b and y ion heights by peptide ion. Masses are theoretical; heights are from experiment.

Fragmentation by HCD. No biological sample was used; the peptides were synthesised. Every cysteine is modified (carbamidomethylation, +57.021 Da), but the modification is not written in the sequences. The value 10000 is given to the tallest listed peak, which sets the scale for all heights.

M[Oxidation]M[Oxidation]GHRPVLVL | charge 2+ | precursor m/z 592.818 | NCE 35
421.19	10000 <b7++>
477.74	9302 <b8++>
954.46	3501 <b8>
231.17	2700 <y2>
527.27	2200 <b9++>
841.38	1700 <b7>
645.26	1600 <b5>
132.10	1500 <y1>
696.48	1400 <y6>
833.54	1400 <y7>
295.08	1300 <b2>
323.13	1000 <b5++>
371.66	1000 <b6++>
519.30	600 <y9++>
489.16	500 <b4>
540.38	500 <y5>
1053.53	400 <b9>
352.10	300 <b3>
1037.59	300 <y9>
344.25	100 <y3>

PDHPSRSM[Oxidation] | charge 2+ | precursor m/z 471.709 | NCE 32
593.27	10000 <y5>
365.67	2800 <y6++>
350.15	2700 <b3>
253.09	1400 <y2>
423.18	1000 <y7++>
213.09	700 <b2>
730.33	700 <y6>
496.22	500 <y4>

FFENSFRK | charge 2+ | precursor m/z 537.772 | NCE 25
780.40	10000 <y6>
464.24	4666 <y7++>
295.14	3999 <b2>
651.36	3999 <y5>
537.31	2666 <y4>
390.70	2000 <y6++>
424.19	1333 <b3>
927.47	1333 <y7>

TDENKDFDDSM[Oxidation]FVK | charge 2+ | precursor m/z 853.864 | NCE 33
217.08	10000 <b2>
1119.47	7500 <y9>
147.11	7100 <y1>
246.18	5498 <y2>
1004.44	4900 <y8>
346.12	4500 <b3>
393.25	3999 <y3>
627.32	3899 <y5>
703.29	3701 <b6>
857.37	2800 <y7>
742.34	2600 <y6>
460.17	2300 <b4>
681.31	2200 <y11++>
624.28	2000 <y10++>
1247.56	1899 <y10>
1080.41	1801 <b9>
745.83	1700 <y12++>
803.34	1700 <y13++>
965.38	1700 <b8>
850.36	1400 <b7>
584.23	1300 <b10++>
588.26	1200 <b5>
1314.48	1100 <b11>
657.74	900 <b11++>
1167.44	900 <b10>
540.29	800 <y4>
540.71	800 <b9++>
1361.60	800 <y11>
1461.55	400 <b12>

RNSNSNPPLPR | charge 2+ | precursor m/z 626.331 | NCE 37
673.30	10000 <b6>
579.36	5898 <y5>
980.49	3799 <b9>
1095.55	3601 <y10>
981.51	3401 <y9>
272.17	3000 <y2>
175.12	2300 <y1>
337.15	1500 <b6++>
385.68	1400 <b7++>
559.26	1000 <b5>
693.40	900 <y6>
780.44	900 <y7>
482.31	800 <y4>
894.48	800 <y8>
1077.54	600 <b10>
472.23	500 <b4>
358.18	400 <b3>
434.21	400 <b8++>
770.35	400 <b7>
271.15	300 <b2>
290.18	200 <y5++>
385.26	200 <y3>
867.41	200 <b8>
280.13	100 <b5++>

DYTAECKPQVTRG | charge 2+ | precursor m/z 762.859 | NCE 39
657.37	10000 <y6>
945.49	3000 <y8>
279.10	2500 <b2>
1074.54	2200 <y9>
785.46	2000 <y7>
1145.57	1899 <y10>
380.15	1600 <b3>
1246.62	900 <y11>
333.19	800 <y3>
329.19	600 <y6++>
432.26	600 <y4>
560.32	500 <y5>
623.81	400 <y11++>
232.14	300 <y2>
473.25	300 <y8++>
573.29	300 <y10++>
393.24	200 <y7++>
451.18	200 <b4>

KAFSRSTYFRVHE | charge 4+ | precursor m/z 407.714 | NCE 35
148.06	10000 <y1>
641.32	9883 <y10++>
500.58	9771 <y12+++>
714.85	5288 <y11++>
285.12	3909 <y2>
476.91	3333 <y11+++>
687.36	2644 <y5>
540.29	1724 <y4>
544.78	1265 <b9++>
384.19	1035 <y3>
427.88	804 <y10+++>
850.42	804 <y6>
425.71	690 <y6++>
434.24	690 <b4>
344.18	575 <y5++>
415.56	575 <b10+++>
1038.50	460 <y8>
200.14	345 <b2>
476.24	345 <y7++>
519.75	345 <y8++>
597.80	345 <y9++>
622.83	230 <b10++>
951.47	230 <y7>

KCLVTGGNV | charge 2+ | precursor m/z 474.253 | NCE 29
830.42	10000 <b8>
118.09	8970 <y1>
501.29	8765 <b4>
716.38	6392 <b7>
602.33	5054 <b5>
402.22	3918 <b3>
232.13	3608 <y2>
447.22	3093 <y5>
659.35	2681 <b6>
289.13	1340 <b2>
546.29	1237 <y6>
358.69	1134 <b7++>
346.17	928 <y4>
415.71	825 <b8++>
301.67	206 <b5++>
330.18	206 <b6++>

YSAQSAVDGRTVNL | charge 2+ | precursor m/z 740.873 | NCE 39
659.38	10000 <y6>
1031.55	6299 <y10>
774.41	4299 <y7>
251.10	3999 <b2>
873.48	3501 <y8>
944.52	3201 <y9>
246.14	1300 <y2>
1159.61	1000 <y11>
1230.64	900 <y12>
322.14	700 <b3>
1317.68	500 <y13>
132.10	300 <y1>
450.20	300 <b4>
602.36	300 <y5>
537.23	200 <b5>
1035.49	200 <b10>
446.26	100 <y4>
1136.53	100 <b11>

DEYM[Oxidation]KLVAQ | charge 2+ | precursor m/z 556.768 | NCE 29
147.08	10000 <y1>
218.11	3101 <y2>
245.08	2100 <b2>
434.73	1400 <y7++>
868.46	1200 <y7>
895.42	1100 <b7>
558.36	800 <y5>
796.35	800 <b6>
705.40	700 <y6>
966.46	700 <b8>
408.14	500 <b3>
317.18	300 <y3>
555.18	300 <b4>

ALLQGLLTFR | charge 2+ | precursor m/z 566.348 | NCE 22
474.29	10000 <y8++>
706.42	8799 <y6>
834.48	6299 <y7>
185.13	4900 <b2>
298.21	3401 <b3>
536.32	3101 <y4>
947.57	3101 <y8>
423.24	2700 <y3>
426.27	2000 <b4>
417.75	1700 <y7++>
596.38	1200 <b6>
649.40	1200 <y5>
322.19	1000 <y2>
709.46	800 <b7>
530.83	700 <y9++>
483.29	600 <b5>
175.12	400 <y1>
810.51	300 <b8>

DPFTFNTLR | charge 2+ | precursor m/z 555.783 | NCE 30
751.41	10000 <y6>
650.36	7002 <y5>
898.48	6001 <y7>
213.09	3701 <b2>
503.29	2700 <y4>
498.27	2600 <y8++>
360.16	2100 <b3>
461.20	1200 <b4>
389.25	700 <y3>
175.12	600 <y1>
288.20	400 <y2>
449.74	300 <y7++>